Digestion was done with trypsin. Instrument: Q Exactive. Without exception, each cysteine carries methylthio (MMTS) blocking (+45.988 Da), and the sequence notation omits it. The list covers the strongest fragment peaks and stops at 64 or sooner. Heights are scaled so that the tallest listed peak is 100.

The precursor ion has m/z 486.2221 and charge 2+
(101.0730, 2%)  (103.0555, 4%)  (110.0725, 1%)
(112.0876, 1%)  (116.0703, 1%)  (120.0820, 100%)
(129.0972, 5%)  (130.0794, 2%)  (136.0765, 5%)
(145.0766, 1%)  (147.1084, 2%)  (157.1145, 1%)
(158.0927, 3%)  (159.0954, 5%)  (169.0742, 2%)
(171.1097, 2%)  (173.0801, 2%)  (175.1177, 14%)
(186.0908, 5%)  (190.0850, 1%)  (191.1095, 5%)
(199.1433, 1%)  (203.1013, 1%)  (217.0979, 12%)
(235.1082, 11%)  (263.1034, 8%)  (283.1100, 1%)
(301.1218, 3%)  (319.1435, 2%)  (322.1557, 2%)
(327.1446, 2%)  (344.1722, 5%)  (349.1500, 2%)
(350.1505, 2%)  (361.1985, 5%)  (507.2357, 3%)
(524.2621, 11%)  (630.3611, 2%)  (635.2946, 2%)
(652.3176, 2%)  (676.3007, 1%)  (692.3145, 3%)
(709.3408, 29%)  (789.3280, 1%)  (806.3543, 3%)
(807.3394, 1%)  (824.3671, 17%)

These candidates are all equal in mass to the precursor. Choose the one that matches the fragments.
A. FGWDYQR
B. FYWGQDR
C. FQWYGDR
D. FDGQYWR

(D)
Matching b and y ions: 2 for A, 2 for B, 2 for C and 7 for D.

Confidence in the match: 99%
Fragment assignments:
m/z 175.1177: y1+
m/z 361.1985: y2+
m/z 524.2621: y3+
m/z 652.3176: y4+
m/z 709.3408: y5+
m/z 824.3671: y6+
m/z 263.1034: b2+
m/z 158.0927: y1-NH3+
m/z 344.1722: y2-NH3+
m/z 507.2357: y3-NH3+
m/z 635.2946: y4-NH3+
m/z 692.3145: y5-NH3+
m/z 806.3543: y6-H2O+
m/z 807.3394: y6-NH3+
m/z 235.1082: a2+
m/z 322.1557: int. YW-CO
m/z 349.1500: int. GQY
m/z 350.1505: int. YW
m/z 112.0876: imm. R-NH3
m/z 120.0820: imm. F
m/z 136.0765: imm. Y